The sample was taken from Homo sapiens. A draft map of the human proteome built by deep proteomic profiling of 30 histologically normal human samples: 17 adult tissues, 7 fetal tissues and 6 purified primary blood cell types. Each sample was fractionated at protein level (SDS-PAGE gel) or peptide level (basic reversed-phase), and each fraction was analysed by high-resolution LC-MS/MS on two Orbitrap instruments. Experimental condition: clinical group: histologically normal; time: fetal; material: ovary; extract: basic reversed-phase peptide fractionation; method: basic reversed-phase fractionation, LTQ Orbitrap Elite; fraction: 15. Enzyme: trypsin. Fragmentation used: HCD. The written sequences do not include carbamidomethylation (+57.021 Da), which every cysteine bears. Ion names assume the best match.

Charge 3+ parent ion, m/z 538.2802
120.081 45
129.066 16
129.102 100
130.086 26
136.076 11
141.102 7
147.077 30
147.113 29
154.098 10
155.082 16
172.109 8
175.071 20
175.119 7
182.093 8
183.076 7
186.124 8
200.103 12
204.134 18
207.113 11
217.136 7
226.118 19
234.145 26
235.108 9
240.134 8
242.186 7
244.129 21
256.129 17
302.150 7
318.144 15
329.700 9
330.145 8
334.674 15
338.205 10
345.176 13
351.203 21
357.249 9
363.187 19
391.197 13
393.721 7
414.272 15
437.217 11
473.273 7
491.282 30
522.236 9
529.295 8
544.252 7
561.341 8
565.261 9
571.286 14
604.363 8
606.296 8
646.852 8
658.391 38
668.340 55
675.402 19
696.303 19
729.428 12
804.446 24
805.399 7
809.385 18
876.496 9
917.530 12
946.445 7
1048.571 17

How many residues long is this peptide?
It contains 14 residues.

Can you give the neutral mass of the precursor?
That works out to 1611.819 Da: (m/z − 1.00728) × 3.

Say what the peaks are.
120.081,imm(F)
129.102,y1-H2O+
130.086,y1-NH3+
147.077,a2+
147.113,y1+
175.071,b2+
234.145,y2+
338.205,y6++
345.176,y3-H2O+
363.187,y3+
391.197,internal-FDK
393.721,y7-H2O++
473.273,y4-H2O+
491.282,y4+
522.236,internal-FDKM
565.261,b5+
604.363,y5+
675.402,y6+
696.303,b6+
804.446,y7+
809.385,b7+
917.530,y8+
1048.571,y9+

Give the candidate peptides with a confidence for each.
SSFDKMIEAIKESK (near certain)

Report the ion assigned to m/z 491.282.
At m/z 491.282 the ion is y4+, which denotes the last 4 residues (KESK), charge 1+.

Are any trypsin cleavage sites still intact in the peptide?
The missed-cleavage count is 2, with no cut after K5 and K11.